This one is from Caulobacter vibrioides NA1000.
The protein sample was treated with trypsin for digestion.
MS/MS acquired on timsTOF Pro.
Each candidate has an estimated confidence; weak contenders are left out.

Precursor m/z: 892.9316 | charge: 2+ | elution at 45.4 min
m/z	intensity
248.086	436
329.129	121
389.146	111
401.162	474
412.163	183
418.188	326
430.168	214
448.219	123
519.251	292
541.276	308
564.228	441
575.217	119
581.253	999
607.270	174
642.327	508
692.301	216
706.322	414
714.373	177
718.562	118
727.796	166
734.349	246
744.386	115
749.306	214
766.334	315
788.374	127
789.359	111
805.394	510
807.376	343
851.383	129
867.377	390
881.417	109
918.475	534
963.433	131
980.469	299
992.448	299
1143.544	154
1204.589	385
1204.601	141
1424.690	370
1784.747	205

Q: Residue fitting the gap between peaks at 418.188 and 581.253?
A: Gap: 163.065 | Match: tyrosine (Y) | Residue mass: 163.063

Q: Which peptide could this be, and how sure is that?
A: VLPC[+57.0215]ATYLTGQYGLND
Confidence in the match: 99%
Not ruled out: none

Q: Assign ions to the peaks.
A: 248.086 [y2]; 329.129 [int PC[+57.0215]A]; 401.162 [y4-NH3]; 418.188 [y4]; 448.219 [int YGLN]; 541.276 [b5]; 564.228 [y5-NH3]; 581.253 [y5]; 642.327 [b6]; 692.301 [y6-NH3]; 706.322 [int PC[+57.0215]ATYL]; 749.306 [y7-NH3]; 766.334 [y7]; 805.394 [b7]; 867.377 [y8]; 918.475 [b8]; 963.433 [y9-NH3]; 980.469 [y9]; 1143.544 [y10]; 1204.601 [b11]; 1424.690 [b13]

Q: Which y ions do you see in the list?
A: y2, y4, y5, y7, y8, y9 and y10.

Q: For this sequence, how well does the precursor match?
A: By calculation the m/z is 892.9298, which means an error of +2.0 ppm.

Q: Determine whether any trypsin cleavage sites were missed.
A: Count: 0.